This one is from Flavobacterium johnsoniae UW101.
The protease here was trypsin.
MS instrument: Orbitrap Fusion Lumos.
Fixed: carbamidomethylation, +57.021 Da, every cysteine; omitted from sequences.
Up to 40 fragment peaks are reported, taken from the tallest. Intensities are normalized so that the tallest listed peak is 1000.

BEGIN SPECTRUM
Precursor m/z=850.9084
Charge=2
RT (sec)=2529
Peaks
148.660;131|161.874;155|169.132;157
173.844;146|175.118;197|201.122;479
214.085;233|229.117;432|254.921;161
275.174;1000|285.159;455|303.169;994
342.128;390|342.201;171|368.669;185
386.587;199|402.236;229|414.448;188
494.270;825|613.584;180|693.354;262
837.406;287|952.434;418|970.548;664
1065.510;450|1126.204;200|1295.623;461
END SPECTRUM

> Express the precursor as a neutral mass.
With 1.00728 as the proton mass, (m/z − 1.00728) × 2 = 1699.802 Da.

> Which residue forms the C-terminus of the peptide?
Residue: arginine (R).

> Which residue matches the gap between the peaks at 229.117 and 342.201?
For a gap of 113.084, the match is leucine or isoleucine (L/I), with residue mass 113.084.

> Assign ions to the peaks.
y1 at 175.12; y4 at 494.27; y7 at 837.41; y8 at 952.43; y9 at 1065.51; b2 at 229.12; b3 at 342.20; y11-64 at 1295.62; a2 at 201.12

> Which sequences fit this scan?
EVIFM[+15.9949]IDDIDGVYR
Est. probability: 99%

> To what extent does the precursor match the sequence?
Theory gives m/z 850.9136; the error is then -6.2 ppm.

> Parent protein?
Transcriptional regulator, AsnC family (Fjoh_2805, A5FG46), residues 121 to 134.

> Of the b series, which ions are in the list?
b2 and b3.